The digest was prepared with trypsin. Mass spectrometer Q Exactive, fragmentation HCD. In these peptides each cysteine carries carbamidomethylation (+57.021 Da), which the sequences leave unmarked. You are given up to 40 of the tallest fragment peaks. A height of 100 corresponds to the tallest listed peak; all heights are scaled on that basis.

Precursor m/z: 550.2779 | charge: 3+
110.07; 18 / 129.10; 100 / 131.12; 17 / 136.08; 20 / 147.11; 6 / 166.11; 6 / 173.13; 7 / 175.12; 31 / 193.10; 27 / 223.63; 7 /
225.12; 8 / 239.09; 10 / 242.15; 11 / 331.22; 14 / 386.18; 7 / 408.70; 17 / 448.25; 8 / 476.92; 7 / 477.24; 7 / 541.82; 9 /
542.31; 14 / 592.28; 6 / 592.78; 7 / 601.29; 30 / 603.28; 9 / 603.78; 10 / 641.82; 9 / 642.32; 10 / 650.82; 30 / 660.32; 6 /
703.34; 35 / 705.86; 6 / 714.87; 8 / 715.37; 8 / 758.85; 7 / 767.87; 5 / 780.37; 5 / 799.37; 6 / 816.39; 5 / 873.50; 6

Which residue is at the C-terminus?
Arginine (R)

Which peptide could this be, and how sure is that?
GYKVTFHPTGDDRR
Conf.: high, 99%

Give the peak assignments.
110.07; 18 imm. H / 129.10; 100 ? / 131.12; 17 ? / 136.08; 20 imm. Y / 147.11; 6 ? / 166.11; 6 y2++ / 173.13; 7 ? / 175.12; 31 y1+ / 193.10; 27 a2+ / 223.63; 7 y3++ /
225.12; 8 ? / 239.09; 10 ? / 242.15; 11 ? / 331.22; 14 y2+ / 386.18; 7 internal TFH / 408.70; 17 y7++ / 448.25; 8 b4+ / 476.92; 7 y12+++ / 477.24; 7 ? / 541.82; 9 ? /
542.31; 14 ? / 592.28; 6 y10-H2O++ / 592.78; 7 y10-H2O++ isotope / 601.29; 30 y10++ / 603.28; 9 ? / 603.78; 10 ? / 641.82; 9 y11-H2O++ / 642.32; 10 y11-NH3++ / 650.82; 30 y11++ / 660.32; 6 ? /
703.34; 35 ? / 705.86; 6 y12-H2O++ / 714.87; 8 y12++ / 715.37; 8 y12++ isotope / 758.85; 7 ? / 767.87; 5 ? / 780.37; 5 ? / 799.37; 6 y7-NH3+ / 816.39; 5 y7+ / 873.50; 6 ?